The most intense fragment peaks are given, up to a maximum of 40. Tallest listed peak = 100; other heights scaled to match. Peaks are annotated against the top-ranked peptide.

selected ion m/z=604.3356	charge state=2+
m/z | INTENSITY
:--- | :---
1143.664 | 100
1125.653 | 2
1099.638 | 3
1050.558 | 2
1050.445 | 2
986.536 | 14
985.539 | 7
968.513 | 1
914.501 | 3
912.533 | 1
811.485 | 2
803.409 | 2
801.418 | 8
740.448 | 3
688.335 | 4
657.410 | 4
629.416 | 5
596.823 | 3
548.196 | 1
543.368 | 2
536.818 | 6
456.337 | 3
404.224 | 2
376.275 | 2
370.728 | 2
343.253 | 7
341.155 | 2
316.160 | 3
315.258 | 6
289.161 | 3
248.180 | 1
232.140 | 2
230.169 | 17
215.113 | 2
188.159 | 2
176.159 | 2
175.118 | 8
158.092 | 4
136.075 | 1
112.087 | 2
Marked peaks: 175.12: y1, 232.14: y2, 404.22: y4, 343.25: b1, 456.34: b2, 543.37: b3, 657.41: b4, 158.09: y1-17, 215.11: y2-17, 316.16: y3-17, 688.34: y7-64, 801.42: y8-64, 740.45: b5-64, 811.49: b6-64, 912.53: b7-64, 315.26: a1, 629.42: a4, 112.09: imm R-17, 230.17: tag ion
Shortlist:
1. (+229.16)-IISNM(+15.99)ATGR (99%)
Monoisotopic mass: 1206.6593 Da
Mass error: -2.2 ppm
Explained intensity: 34%
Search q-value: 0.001
Protein: Clathrin/coatomer adaptor adaptin-like N-terminal domain-containing protein (NEMVEDRAFT_v1g134675, A7SW11)
Location: 44-52

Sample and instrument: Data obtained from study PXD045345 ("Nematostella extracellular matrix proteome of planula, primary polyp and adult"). Origin (species): Nematostella vectensis. Experimental condition: material: decellularized mesoglea (extracellular matrix). Enzymatic digestion was performed using trypsin. The data come from Q Exactive.